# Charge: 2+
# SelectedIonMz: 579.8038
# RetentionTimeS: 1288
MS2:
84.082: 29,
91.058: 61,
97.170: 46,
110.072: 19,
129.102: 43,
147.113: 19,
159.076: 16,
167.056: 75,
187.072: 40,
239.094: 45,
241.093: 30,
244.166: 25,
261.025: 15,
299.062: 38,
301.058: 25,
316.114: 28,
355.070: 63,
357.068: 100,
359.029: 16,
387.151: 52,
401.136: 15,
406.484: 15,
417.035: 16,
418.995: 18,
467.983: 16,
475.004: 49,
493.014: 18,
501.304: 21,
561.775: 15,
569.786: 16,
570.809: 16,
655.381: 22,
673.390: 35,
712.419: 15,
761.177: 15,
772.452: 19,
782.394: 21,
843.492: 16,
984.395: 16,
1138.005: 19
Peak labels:
  84.08 imm(K-NH3)
  129.10 y1-H2O
  147.11 y1
  159.08 a2
  187.07 b2
  316.11 b3
  387.15 b4
  501.30 y4
  655.38 y6-H2O
  673.39 y6
  772.45 y7
  843.49 y8
Plausible peptides:
#1 ADEAVATPEKK - high, 99%
Modifications: none
Molecular formula: C49H83N13O19
Calculated mass: 1157.5928 Da
Precursor error: +0.2 ppm
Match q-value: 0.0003
From protein: Anon1A4 (Df31, O16043)
Position in protein: 150-160
Order taken from the database: A1-D2, A6-T7, P8-K10

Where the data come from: Sample species: Drosophila melanogaster. Sample details: strain: S2R+; material: cells; genotype: control knockdown (lacZ dsRNA). Protease for the digest: trypsin. The peptide ions were fragmented by HCD; the mass spectrometer was Q Exactive Plus.